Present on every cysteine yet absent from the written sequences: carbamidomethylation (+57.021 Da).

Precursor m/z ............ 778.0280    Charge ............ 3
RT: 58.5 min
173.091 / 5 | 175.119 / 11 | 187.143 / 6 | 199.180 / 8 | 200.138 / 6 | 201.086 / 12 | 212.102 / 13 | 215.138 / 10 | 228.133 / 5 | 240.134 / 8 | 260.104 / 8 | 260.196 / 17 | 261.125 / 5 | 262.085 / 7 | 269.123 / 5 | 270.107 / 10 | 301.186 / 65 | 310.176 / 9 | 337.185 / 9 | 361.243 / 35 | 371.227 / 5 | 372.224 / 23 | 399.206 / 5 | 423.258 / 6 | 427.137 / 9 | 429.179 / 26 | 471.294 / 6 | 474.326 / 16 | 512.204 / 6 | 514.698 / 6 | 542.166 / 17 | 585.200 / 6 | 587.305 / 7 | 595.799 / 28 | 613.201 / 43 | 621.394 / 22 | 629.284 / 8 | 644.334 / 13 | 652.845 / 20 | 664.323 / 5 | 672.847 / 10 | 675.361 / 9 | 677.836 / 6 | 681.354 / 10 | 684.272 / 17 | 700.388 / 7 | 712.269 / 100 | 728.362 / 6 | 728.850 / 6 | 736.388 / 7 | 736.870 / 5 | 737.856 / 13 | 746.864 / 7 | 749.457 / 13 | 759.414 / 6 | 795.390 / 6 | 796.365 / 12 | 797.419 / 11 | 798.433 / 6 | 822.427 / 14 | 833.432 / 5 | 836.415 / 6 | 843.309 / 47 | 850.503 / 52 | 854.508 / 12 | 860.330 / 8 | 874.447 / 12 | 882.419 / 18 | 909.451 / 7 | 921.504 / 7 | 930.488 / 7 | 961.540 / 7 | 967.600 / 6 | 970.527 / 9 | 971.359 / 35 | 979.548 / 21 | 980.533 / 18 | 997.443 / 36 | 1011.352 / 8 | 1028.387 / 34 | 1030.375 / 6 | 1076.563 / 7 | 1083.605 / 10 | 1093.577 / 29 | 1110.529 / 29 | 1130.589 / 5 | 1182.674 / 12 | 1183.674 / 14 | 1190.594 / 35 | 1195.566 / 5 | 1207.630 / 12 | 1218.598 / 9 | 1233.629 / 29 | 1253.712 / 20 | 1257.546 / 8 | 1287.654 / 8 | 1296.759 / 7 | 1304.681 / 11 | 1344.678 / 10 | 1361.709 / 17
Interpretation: CEHDAVMQGPNNETQFLTIK [confident, 99%]
Mods: only the fixed ones | Molecular formula: C98H154N28O34S2 | Error: -0.1 ppm | Intensity explained: 53% | Cleavages seen: 16 of 19 | Residues whose order the peaks leave open: C1-H3, I19-K20
Fragment ions: 187.143 -> internal LT-28, 212.102 -> internal PN, 215.138 -> internal LT, 260.104 -> internal MQ, 260.196 -> y2, 262.085 -> a2, 269.123 -> internal GPN, 361.243 -> y3, 427.137 -> b3, 474.326 -> y4, 514.698 -> b9^2, 542.166 -> b4, 595.799 -> y10-17^2, 613.201 -> b5, 621.394 -> y5, 644.334 -> y11-17^2, 652.845 -> y11^2, 672.847 -> y12-17^2, 681.354 -> y12^2, 684.272 -> a6, 712.269 -> b6, 736.870 -> y13-17^2, 749.457 -> y6, 843.309 -> b7, 850.503 -> y7, 961.540 -> y8-18, 971.359 -> b8, 979.548 -> y8, 1028.387 -> b9, 1076.563 -> y9-17, 1093.577 -> y9, 1190.594 -> y10-17, 1207.630 -> y10, 1287.654 -> y11-17, 1304.681 -> y11, 1344.678 -> y12-17, 1361.709 -> y12
Probably mixed in: KELSEIAQAIVAPGK (2+, m/z 777.45): 301.186 -> y3, 371.227 -> b3, 372.224 -> y4, 471.294 -> y5, 587.305 -> b5, 700.388 -> b6, 854.508 -> y9, 1083.605 -> b10, 1182.674 -> b11, 1253.712 -> b12

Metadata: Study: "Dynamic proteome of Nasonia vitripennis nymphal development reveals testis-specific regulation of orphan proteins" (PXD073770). Sample source (organism): Nasonia vitripennis. The proteins underwent trypsin digestion. Run on Q Exactive HF.